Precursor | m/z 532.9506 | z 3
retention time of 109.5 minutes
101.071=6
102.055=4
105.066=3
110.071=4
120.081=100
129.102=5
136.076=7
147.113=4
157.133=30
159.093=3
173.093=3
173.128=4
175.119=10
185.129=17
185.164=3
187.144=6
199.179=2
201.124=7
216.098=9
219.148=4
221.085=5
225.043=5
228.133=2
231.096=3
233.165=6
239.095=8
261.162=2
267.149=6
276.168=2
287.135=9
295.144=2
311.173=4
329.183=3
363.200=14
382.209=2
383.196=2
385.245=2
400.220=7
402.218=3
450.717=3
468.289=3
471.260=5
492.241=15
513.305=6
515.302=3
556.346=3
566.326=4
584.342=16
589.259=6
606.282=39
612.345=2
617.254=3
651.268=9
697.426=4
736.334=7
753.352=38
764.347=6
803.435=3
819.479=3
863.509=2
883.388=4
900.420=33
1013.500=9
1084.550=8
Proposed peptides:
1) ALISQALFFNESTR	high, 99%
Modifications: none
Chemical formula: C72H113N19O22
Theoretical neutral mass: 1595.8308 Da
Explained intensity: 79%
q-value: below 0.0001
Precursor neutral mass: 1595.830 Da
Assignments: 175.119 -> y1, 276.168 -> y2, 363.200 -> y3, 492.241 -> y4, 606.282 -> y5, 753.352 -> y6, 900.420 -> y7, 450.717 -> y7++, 1013.500 -> y8, 1084.550 -> y9, 185.129 -> b2, 385.245 -> b4, 513.305 -> b5, 584.342 -> b6, 697.426 -> b7, 589.259 -> y5-NH3, 736.334 -> y6-NH3, 883.388 -> y7-NH3, 566.326 -> b6-H2O, 157.133 -> a2, 556.346 -> a6, 173.128 -> int(IS-CO), 201.124 -> int(IS), 216.098 -> int(SQ), 233.165 -> int(LF-CO), 261.162 -> int(LF), 267.149 -> int(FF-CO), 287.135 -> int(SQA), 295.144 -> int(FF), 311.173 -> int(ISQ-H2O), 329.183 -> int(ISQ), 400.220 -> int(ISQA), 101.071 -> Imm-Q, 102.055 -> Imm-E, 120.081 -> Imm-F

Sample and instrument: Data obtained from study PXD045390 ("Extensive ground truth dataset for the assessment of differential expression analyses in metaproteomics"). Digestion enzyme: trypsin. Note that the data were acquired on Orbitrap Exploris 480 with HCD fragmentation.